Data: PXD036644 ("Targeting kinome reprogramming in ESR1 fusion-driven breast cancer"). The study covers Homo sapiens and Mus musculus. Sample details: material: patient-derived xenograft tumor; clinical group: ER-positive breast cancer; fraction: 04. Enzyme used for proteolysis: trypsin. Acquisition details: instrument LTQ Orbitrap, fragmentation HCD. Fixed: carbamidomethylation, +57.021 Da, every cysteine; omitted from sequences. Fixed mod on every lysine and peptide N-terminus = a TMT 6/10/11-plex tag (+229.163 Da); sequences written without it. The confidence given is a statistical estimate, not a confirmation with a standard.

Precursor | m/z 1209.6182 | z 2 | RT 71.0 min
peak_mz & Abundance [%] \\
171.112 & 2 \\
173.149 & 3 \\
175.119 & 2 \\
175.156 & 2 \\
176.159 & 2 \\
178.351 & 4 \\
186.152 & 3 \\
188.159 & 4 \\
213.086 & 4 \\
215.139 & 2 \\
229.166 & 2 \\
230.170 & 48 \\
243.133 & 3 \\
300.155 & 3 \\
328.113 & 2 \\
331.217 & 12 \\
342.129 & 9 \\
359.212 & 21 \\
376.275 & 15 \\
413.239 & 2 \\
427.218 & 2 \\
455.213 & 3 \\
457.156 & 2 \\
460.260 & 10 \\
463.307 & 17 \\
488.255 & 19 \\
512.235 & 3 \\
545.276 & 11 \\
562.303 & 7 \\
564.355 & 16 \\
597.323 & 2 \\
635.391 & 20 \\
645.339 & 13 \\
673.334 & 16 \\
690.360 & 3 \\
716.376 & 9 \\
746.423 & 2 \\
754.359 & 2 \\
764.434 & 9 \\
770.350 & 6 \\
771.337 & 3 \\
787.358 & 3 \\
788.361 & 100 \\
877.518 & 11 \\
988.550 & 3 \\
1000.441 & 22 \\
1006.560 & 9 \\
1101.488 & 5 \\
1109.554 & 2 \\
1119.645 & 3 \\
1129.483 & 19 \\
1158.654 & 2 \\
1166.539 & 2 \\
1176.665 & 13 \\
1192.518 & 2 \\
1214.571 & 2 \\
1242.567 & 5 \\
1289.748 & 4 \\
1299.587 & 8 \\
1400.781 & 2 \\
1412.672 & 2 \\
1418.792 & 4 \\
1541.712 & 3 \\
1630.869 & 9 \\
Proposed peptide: EEGQDPDEIGIELEATSK
Reliability: high, 99%
Modified residues: only the fixed ones
Molecular formula: C97[13C]8H170N22[15N]2O40
Precursor error: +0.1 ppm
Share of listed intensity explained: 90%
Backbone bonds with an ion: 16 of 17
Protein match: Scaffold attachment factor B2 (SAFB2, Q14151)
Location: 66-83
Observed mass: 2417.222 Da
Residues whose order the peaks leave open: P6-D7
Peak annotations:
171.112 → internal IG
213.086 → internal DP
215.139 → internal EI-28
230.170 → intact tag
243.133 → internal EI
300.155 → internal EIG
328.113 → internal DPD
331.217 → a(1)
342.129 → internal PDE
359.212 → b(1)
376.275 → y(1)
413.239 → internal EIGI
455.213 → internal PDEI
457.156 → internal DPDE
460.260 → a(2)
463.307 → y(2)
488.255 → b(2)
512.235 → internal PDEIG
545.276 → b(3)
564.355 → y(3)
635.391 → y(4)
645.339 → a(4)
673.334 → b(4)
746.423 → y(5)-18
764.434 → y(5)
770.350 → b(5)-18
771.337 → b(5)-17
788.361 → b(5)
877.518 → y(6)
988.550 → y(7)-18
1000.441 → b(7)
1006.560 → y(7)
1101.488 → a(8)
1119.645 → y(8)
1129.483 → b(8)
1158.654 → y(9)-18
1176.665 → y(9)
1214.571 → a(9)
1242.567 → b(9)
1289.748 → y(10)
1299.587 → b(10)
1400.781 → y(11)-18
1412.672 → b(11)
1418.792 → y(11)
1541.712 → b(12)
1630.869 → y(13)